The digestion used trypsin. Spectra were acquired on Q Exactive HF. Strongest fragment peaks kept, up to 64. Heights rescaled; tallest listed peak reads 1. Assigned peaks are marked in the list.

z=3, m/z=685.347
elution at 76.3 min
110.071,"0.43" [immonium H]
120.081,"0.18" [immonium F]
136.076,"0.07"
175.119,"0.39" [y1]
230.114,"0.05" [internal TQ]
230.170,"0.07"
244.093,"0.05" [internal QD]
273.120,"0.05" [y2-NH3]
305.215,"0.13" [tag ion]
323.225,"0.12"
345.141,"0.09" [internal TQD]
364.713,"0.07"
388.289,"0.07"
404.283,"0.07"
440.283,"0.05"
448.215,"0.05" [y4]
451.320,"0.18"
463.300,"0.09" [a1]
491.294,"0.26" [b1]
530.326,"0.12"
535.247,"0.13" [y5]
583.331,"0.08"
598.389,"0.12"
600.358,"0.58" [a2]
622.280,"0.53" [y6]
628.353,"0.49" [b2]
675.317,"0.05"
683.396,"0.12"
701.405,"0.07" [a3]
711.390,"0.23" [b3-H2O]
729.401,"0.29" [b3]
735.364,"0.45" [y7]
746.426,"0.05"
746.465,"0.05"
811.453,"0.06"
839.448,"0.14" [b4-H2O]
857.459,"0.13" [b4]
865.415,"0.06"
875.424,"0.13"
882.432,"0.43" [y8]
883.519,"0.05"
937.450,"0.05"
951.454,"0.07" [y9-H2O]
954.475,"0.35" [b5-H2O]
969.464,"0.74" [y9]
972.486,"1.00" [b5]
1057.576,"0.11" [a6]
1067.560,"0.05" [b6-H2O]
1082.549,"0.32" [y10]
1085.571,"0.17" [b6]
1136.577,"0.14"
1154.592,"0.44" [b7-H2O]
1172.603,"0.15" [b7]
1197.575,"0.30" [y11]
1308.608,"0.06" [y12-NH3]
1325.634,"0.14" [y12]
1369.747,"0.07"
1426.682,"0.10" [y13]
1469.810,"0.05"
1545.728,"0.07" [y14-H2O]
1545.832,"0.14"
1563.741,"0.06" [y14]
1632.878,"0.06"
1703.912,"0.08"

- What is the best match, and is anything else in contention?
  [+304.2071]-WHTQDLSFLSSSADR
How sure: near certain, 99%
Not ruled out: none

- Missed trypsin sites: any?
  None were missed.